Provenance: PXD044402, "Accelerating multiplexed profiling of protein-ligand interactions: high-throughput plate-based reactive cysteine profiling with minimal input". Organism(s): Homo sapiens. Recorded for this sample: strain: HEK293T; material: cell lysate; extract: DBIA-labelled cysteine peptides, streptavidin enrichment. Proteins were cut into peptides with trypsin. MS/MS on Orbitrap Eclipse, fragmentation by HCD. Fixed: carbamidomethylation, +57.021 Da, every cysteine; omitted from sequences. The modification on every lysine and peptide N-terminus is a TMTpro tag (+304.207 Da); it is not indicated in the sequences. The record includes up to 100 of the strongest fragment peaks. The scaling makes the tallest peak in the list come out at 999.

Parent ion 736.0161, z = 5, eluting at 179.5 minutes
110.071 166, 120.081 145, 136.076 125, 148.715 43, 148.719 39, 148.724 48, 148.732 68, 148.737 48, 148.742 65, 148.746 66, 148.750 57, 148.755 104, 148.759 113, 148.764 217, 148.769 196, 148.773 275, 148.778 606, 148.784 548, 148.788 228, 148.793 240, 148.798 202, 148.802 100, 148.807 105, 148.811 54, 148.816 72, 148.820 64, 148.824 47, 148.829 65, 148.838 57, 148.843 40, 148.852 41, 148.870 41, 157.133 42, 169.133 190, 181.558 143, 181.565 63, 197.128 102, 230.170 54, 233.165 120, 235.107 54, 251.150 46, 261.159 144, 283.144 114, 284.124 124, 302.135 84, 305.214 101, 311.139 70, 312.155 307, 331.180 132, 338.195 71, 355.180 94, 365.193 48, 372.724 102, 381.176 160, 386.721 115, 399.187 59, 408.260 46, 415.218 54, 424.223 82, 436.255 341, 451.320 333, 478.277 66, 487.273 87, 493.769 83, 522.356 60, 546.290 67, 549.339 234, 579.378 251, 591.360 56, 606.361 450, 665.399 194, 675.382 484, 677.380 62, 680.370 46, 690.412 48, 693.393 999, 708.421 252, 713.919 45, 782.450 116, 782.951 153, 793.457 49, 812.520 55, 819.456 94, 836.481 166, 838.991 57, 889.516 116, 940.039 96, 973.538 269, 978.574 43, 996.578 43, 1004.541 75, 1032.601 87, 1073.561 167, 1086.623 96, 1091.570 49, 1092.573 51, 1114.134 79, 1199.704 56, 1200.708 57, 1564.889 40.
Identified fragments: [(451.32, "y1"), (522.36, "y2"), (579.38, "y3"), (708.42, "y4"), (836.48, "y5"), (973.54, "y6"), (487.27, "y6^2"), (1086.62, "y7"), (1199.70, "y8"), (713.92, "y10^2"), (782.45, "y11^2"), (838.99, "y12^2"), (940.04, "y14^2"), (996.58, "y15^2"), (436.26, "b1"), (549.34, "b2"), (606.36, "b3"), (693.39, "b4"), (889.52, "b6"), (1004.54, "b7"), (1091.57, "b8"), (690.41, "y4-H2O"), (819.46, "y5-NH3"), (675.38, "b4-H2O"), (1073.56, "b8-H2O"), (408.26, "a1"), (665.40, "a4"), (169.13, "int PV-CO"), (197.13, "int PV"), (233.17, "int LF-CO"), (235.11, "int YA"), (251.15, "int LH"), (261.16, "int LF"), (283.14, "int FY-CO"), (284.12, "int VDS-H2O"), (302.14, "int VDS"), (311.14, "int FY"), (312.16, "int PVD"), (365.19, "int LHN"), (399.19, "int SPVD"), (415.22, "int DSVL"), (424.22, "int LFY"), (478.28, "int LHNL"), (110.07, "immonium H"), (120.08, "immonium F"), (136.08, "immonium Y"), (305.21, "whole tag"), (782.95, "y11^2 iso1"), (1092.57, "b8 iso1"), (1200.71, "y8 iso1")]
Candidate peptides:
1. MLGSPVDSVLFYAITTLHNLLLHQEGAK (confidence 99%)
Modified residues: only the fixed ones
Chemical formula: C156[13C]14H273N37[15N]4O46S
Theoretical neutral mass: 3675.0355 Da
Precursor error: +2.3 ppm
Backbone bonds with an ion: 20 of 27
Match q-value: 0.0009
Source protein: Catenin beta-1 (CTNNB1, P35222)
Residues: 243-270
Stretches of unproven order: P5-V6, V9-A13, N19-L20